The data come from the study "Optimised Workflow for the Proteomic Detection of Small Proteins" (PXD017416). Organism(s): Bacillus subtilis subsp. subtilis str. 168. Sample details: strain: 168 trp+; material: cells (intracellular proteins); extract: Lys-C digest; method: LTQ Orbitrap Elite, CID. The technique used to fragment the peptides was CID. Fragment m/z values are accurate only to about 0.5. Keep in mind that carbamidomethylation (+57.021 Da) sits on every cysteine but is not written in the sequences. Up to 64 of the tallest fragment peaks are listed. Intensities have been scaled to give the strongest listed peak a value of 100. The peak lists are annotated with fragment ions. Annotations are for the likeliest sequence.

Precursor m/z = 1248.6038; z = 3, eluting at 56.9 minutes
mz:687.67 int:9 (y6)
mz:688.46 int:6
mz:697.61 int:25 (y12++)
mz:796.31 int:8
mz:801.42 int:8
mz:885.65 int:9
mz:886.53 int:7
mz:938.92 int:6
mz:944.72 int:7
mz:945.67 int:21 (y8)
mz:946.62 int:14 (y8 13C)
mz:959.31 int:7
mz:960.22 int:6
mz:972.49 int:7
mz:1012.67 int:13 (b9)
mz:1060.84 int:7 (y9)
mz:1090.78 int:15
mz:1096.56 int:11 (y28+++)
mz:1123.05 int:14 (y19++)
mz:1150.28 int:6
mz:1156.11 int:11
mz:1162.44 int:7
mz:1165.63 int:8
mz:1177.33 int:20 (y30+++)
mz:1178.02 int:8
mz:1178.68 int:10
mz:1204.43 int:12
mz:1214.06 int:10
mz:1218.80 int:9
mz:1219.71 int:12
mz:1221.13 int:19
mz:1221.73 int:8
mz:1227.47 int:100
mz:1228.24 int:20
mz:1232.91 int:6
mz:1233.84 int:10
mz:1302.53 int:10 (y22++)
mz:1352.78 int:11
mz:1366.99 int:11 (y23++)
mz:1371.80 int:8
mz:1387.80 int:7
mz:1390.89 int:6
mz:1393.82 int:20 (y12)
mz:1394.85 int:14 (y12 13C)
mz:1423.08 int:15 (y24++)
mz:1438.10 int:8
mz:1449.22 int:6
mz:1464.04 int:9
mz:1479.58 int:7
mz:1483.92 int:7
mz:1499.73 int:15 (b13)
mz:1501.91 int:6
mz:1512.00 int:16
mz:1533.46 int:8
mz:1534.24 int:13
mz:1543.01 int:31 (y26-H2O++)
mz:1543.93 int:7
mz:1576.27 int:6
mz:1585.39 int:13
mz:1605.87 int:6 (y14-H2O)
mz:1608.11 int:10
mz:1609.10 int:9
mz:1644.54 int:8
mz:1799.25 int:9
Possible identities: {"TINEAIQELKDEDTLLFM[Oxidation]N[Deamidated]DGEFDEETARLVK": 0.55, "something unlisted": 0.45}
Measured neutral mass: 3742.790 Da